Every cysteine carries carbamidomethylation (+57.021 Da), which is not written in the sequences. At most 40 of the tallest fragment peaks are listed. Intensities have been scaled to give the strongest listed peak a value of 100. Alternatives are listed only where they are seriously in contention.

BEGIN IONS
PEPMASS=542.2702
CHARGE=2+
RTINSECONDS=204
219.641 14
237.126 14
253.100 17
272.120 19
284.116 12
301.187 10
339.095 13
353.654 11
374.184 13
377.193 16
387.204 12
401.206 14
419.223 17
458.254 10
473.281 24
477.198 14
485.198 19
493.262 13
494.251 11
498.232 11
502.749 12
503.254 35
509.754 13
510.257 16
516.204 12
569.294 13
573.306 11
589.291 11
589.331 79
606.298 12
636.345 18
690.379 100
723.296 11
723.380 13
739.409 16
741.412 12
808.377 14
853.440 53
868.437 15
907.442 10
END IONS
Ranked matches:
  ETYTGINGTK (0.90)
Intensity explained: 35%; Backbone bonds with an ion: 4 of 9; Species: Acetivibrio thermocellus; Measured neutral mass: 1082.526 Da; Order not fixed by the main ion series: E1-T2, G5-I6, N7-K10
Fragment assignments:
mz,ion
419.223,y4
589.331,y6
690.379,y7
853.440,y8
477.198,b4-H2O

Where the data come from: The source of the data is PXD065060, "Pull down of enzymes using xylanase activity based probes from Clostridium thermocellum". The sample originates from Acetivibrio thermocellus DSM 2360. Enzyme used for proteolysis: trypsin. Instrument: timsTOF HT.